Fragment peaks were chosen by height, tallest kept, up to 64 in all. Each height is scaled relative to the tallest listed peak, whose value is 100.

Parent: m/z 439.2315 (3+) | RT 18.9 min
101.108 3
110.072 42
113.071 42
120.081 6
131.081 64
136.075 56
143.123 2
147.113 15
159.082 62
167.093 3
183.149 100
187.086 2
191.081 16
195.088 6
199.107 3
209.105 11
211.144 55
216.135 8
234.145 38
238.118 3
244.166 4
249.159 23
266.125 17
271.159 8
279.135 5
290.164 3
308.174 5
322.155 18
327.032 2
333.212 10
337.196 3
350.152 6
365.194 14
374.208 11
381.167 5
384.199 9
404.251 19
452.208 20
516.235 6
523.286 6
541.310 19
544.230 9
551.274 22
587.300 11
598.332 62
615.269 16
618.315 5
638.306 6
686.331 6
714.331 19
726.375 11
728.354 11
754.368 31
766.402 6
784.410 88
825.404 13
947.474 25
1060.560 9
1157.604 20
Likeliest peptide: GTPLYWGHAVSK
Confidence in the match: almost certain, 99%
Other possibilities: none close
Elemental formula: C62H90N16O16; Precursor error: +0.5 ppm; Intensity explained: 73%; Measured neutral mass: 1314.673 Da; Peptide ends: one end was not made by the enzyme; Order taken from the database: G1-T2
Peak assignments:
mz,ion
101.108,imm K
110.072,imm H
131.081,a2
136.075,imm Y
147.113,y1
167.093,int GH-CO
183.149,int PL-CO
195.088,int GH
199.107,int TP
209.105,int HA
211.144,int PL
216.135,y2-H2O
234.145,y2
238.118,b3-H2O
266.125,int GHA
271.159,y5^2+
308.174,int HAV
322.155,int YW-CO
333.212,y3
350.152,int YW
365.194,int GHAV
374.208,int PLY
381.167,int WGH
384.199,y7-NH3^2+
404.251,y4
452.208,int WGHA
541.310,y5
544.230,int YWGH
598.332,y6
754.368,int PLYWGH
766.402,y7-H2O
784.410,y7
947.474,y8
1060.560,y9
1157.604,y10

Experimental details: Digest: trypsin.